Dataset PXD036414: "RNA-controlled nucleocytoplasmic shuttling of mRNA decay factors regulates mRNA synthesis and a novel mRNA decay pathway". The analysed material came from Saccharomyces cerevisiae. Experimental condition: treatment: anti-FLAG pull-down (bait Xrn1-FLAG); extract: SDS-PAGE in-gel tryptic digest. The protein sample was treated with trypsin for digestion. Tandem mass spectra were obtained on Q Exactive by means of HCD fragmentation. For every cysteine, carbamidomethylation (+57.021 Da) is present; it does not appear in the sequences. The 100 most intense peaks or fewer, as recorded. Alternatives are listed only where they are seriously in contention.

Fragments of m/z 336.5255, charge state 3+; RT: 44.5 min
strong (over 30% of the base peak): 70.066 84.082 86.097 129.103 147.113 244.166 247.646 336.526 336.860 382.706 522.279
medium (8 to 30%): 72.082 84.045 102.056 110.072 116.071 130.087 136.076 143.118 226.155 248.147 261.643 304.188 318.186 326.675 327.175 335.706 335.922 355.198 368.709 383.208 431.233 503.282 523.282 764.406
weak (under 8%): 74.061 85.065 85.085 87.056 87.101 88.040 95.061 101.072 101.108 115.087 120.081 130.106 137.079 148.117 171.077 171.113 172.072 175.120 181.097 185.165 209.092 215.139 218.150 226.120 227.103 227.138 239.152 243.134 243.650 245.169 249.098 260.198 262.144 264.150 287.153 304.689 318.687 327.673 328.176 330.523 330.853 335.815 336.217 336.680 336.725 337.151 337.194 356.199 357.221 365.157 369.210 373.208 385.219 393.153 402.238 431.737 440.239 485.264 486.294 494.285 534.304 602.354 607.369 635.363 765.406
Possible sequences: {"VREHIEPK": "99%"}
PTMs: none; Elemental formula: C44H74N14O13; Calculated monoisotopic mass: 1006.5560 Da; Mass error: -1.3 ppm; Species: Saccharomyces cerevisiae; Precursor neutral mass: 1006.555 Da
Explained peaks: 147.11: y1; 74.06: y1 2+; 244.17: y2; 373.21: y3; 486.29: y4; 243.65: y4 2+; 385.22: b3; 522.28: b4; 261.64: b4 2+; 635.36: b5; 318.19: b5 2+; 764.41: b6; 382.71: b6 2+; 431.23: b7 2+; 129.10: y1-H2O; 130.09: y1-NH3; 226.16: y2-H2O; 227.14: y2-NH3; 355.20: y3-H2O; 239.15: b2-NH3; 120.08: b2-NH3 2+; 357.22: a3; 494.29: a4; 607.37: a5; 330.52: parent-H2O 3+; 330.85: parent-NH3 3+; 336.53: parent 3+; 209.09: int EP-H2O; 215.14: int IE-CO; 227.10: int EP; 243.13: int IE; 70.07: immonium P; 72.08: immonium V; 84.05: immonium E-H2O; 84.08: immonium K-NH3; 86.10: immonium L/I; 101.11: immonium K; 102.06: immonium E; 110.07: immonium H; 85.09: immonium K-NH3 M+1; 87.10: immonium L/I M+1; 130.11: y1-H2O M+1; 148.12: y1 M+1; 245.17: y2 M+1; 262.14: b4 2+ M+1; 318.69: b5 2+ M+1; 336.86: parent 3+ M+1; 337.19: parent 3+ M+2; 356.20: y3-H2O M+1; 383.21: b6 2+ M+1; 431.74: b7 2+ M+1; 523.28: b4 M+1; 765.41: b6 M+1